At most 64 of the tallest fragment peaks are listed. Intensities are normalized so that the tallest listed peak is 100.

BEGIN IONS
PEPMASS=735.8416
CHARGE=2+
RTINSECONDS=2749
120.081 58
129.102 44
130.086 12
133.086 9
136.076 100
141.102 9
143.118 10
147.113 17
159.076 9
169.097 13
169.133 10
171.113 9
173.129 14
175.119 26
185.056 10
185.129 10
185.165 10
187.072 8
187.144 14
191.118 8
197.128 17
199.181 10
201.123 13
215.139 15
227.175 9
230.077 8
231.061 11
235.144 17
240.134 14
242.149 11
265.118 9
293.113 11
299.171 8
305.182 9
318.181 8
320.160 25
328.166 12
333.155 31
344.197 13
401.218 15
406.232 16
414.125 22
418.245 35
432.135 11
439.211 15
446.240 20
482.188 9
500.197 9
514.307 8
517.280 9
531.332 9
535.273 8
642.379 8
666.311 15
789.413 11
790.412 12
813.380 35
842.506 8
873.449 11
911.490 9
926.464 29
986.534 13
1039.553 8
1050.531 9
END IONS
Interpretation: DDNSLLFMETSAK
P(correct): 0.99
PTMs: none
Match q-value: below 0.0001
Precursor neutral mass: 1469.669 Da
Order taken from the database: N3-S4, S11-A12
What each peak is: 120.081 F immonium, 129.102 y1-H2O, 130.086 y1-NH3, 147.113 y1, 201.123 y2-NH3, 231.061 b2, 305.182 y3, 406.232 y4, 414.125 b4-H2O, 432.135 b4, 535.273 y5, 666.311 y6, 813.380 y7, 926.464 y8, 1039.553 y9

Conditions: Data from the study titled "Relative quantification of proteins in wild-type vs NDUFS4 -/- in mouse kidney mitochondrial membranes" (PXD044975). The sample was prepared from Mus musculus. Proteins were proteolysed with trypsin. The peptide ions were fragmented by HCD; the mass spectrometer was Q Exactive HF.